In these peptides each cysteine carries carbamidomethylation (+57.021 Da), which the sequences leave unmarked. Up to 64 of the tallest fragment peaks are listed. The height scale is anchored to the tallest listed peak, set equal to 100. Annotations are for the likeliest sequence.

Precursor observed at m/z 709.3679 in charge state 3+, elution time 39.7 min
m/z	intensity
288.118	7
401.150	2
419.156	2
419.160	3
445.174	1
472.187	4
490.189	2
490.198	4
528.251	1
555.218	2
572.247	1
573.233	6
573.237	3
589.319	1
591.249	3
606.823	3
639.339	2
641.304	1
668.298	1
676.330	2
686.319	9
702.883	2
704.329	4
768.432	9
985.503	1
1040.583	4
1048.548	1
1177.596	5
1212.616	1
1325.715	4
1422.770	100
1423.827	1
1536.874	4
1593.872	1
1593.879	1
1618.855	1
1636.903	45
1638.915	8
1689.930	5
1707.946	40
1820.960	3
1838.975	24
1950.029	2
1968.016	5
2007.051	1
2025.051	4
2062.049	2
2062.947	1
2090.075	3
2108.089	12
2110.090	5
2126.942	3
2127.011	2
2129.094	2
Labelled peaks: b3 (288.118), b4-H2O (401.150), b4 (419.160), b5-H2O (472.187), b5 (490.198), b6-H2O (573.233), b6 (591.249), y11²⁺ (606.823), a7 (676.330), b7-H2O (686.319), y13-H2O²⁺ (702.883), b7 (704.329), y14²⁺ (768.432), y9 (1040.583), y11 (1212.616), y12 (1325.715), y13 (1422.770), y15 (1636.903), y16-H2O (1689.930), y16 (1707.946), y17-H2O (1820.960), y17 (1838.975), y18-H2O (1950.029), y18 (1968.016), y19-H2O (2007.051), y19 (2025.051)
Likeliest peptide: TGQ[+0.9840]MATIPIGDQGRNPIEVK, 95%
Elemental formula: C90H152N26O31S
Calculated monoisotopic mass: 2125.0838 Da
Explained intensity: 80%
Observed mass: 2125.082 Da

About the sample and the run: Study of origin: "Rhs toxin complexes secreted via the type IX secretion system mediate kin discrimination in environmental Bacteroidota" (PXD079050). In terms of species, the sample is from Chryseobacterium nematophagum. The enzyme used for digestion was trypsin. Which instrument? timsTOF HT.